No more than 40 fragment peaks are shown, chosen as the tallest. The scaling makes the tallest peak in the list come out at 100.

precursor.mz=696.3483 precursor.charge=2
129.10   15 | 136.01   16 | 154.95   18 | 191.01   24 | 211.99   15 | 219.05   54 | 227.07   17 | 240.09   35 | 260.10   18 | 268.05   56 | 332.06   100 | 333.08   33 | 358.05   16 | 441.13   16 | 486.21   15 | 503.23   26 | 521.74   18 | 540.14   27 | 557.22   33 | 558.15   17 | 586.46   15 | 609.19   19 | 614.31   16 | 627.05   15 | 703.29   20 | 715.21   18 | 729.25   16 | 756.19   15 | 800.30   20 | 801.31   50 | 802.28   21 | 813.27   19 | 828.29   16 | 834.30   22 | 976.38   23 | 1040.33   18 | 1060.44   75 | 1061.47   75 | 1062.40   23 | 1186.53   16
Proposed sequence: M[Oxidation]AIPEMTVQDLK - 0.99
Mods: oxidation on M1; Matched intensity: 41%; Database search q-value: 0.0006; Taxon: Trichodesmium erythraeum; Precursor neutral mass: 1390.682 Da; Order not fixed by the main ion series: M1-A2, P4-E5, T7-V8, Q9-D10, L11-K12
Explained peaks: {"332.06": "b3", "1060.44": "y9", "219.05": "b2", "540.14": "b5-H2O", "503.23": "y4", "191.01": "a2", "834.30": "y7", "703.29": "y6", "521.74": "y9-H2O 2+", "260.10": "y2", "558.15": "b5", "358.05": "y3-NH3", "486.21": "y4-NH3", "129.10": "y1-H2O"}

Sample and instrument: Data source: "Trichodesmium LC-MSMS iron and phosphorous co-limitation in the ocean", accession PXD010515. Organism: Trichodesmium erythraeum IMS101. Trichodesmium erythraeum IMS101 was grown under replete, iron-limited, phosphorus-limited and Fe/P co-limited conditions. Cell lines had been selected under 380 or 750 ppm CO2 for about 7 years. The study compares label-free proteomes across nutrient and CO2 treatments with three biological replicates each. Sample conditions: strain: IMS101. Proteins were proteolysed with trypsin. The measurements were made on Orbitrap Fusion. Fragment masses are of low resolution, good to about 0.5 m/z.